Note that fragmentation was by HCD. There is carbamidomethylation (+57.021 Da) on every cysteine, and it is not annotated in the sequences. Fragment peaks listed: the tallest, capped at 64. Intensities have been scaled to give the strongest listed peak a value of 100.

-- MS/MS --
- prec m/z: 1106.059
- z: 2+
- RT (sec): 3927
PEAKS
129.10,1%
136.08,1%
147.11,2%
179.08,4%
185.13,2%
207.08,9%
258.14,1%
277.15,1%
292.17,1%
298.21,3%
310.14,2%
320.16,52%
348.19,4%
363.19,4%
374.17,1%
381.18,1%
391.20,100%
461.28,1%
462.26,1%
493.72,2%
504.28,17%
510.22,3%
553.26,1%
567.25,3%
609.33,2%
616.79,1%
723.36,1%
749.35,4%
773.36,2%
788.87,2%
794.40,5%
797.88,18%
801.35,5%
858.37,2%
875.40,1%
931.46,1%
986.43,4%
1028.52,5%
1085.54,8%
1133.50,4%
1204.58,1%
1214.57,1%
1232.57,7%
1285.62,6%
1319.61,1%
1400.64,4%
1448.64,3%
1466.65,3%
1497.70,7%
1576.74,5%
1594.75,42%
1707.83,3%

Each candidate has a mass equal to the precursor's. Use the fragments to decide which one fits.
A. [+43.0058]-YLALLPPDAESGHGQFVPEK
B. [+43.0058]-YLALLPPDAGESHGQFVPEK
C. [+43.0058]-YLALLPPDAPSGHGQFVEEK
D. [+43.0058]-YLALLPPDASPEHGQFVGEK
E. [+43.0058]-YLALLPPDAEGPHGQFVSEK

E; [+43.0058]-YLALLPPDAEGPHGQFVSEK.

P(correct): 99%
Peak annotations: 391.20 -> b3; 320.16 -> b2; 1594.75 -> y15; 797.88 -> y15^2; 504.28 -> b4; 207.08 -> b1; 1085.54 -> y10; 1497.70 -> y14; 1285.62 -> y12; 794.40 -> y7; 1576.74 -> y15-H2O; 1028.52 -> y9; 179.08 -> a1; 363.19 -> y3; 749.35 -> y14^2; 1400.64 -> y13; 1707.83 -> y16; 298.21 -> int. LAL; 510.22 -> int. PPDAE; 147.11 -> y1; 185.13 -> int. LA; 788.87 -> y15-H2O^2; 609.33 -> y5; 310.14 -> int. PPD; 1214.57 -> y11; 381.18 -> int. PPDA; 292.17 -> a2; 462.26 -> y4; 931.46 -> y8; 136.08 -> imm(Y); 129.10 -> y1-H2O; 258.14 -> y2-H2O